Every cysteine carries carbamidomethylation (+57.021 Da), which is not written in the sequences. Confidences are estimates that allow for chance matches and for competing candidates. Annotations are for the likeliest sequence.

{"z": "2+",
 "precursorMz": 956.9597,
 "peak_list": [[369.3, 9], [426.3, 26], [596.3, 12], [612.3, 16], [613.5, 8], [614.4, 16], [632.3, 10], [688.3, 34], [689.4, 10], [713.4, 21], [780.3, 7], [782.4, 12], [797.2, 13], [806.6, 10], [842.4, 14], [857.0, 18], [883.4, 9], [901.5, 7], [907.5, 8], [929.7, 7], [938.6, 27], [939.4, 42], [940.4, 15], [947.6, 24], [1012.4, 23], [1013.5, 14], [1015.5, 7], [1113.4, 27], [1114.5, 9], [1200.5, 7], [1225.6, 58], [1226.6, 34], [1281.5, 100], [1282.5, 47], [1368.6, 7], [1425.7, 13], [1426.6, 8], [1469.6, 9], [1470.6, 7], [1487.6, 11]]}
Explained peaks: 369.3 y3 | 426.3 y4 | 612.3 y5 | 613.5 y5 M+1 | 614.4 b7-H2O | 632.3 b7 | 713.4 y6 | 782.4 b9-H2O | 806.6 y16++ | 857.0 y17++ | 883.4 b10-H2O | 901.5 b10 | 1012.4 y9 | 1013.5 y9 M+1 | 1113.4 y10 | 1114.5 y10 M+1 | 1200.5 b13 | 1281.5 y12 | 1282.5 y12 M+1 | 1368.6 y13 | 1425.7 y14 | 1426.6 y14 M+1 | 1469.6 b15-H2O | 1487.6 b15
Suggested sequence: SLTADGSPATGNQTWGPPR
Certainty: 0.99
Not ruled out: none in contention
Modifications: none | Molecular formula: C81H125N25O29 | Theoretical neutral mass: 1911.9075 Da | Precursor error: -1.4 ppm | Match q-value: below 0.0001 | Source protein: Multiple PDZ domain protein (CGI_10010649, K1R7T1) | Position in protein: 1414-1432 | Precursor neutral mass: 1911.905 Da | Order not shown by the fragments: S1-L2, A4-D5, P8-A9, G11-Q13, P17-R19

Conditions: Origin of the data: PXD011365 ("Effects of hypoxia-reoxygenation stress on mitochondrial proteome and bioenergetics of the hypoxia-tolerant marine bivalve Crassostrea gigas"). This one is from Magallana gigas. Sample conditions: material: gill mitochondria; extract: phosphoprotein-enriched mitochondrial proteins. Enzymatic digestion was performed using trypsin. MS2 resolution: low (0.5 m/z tolerance).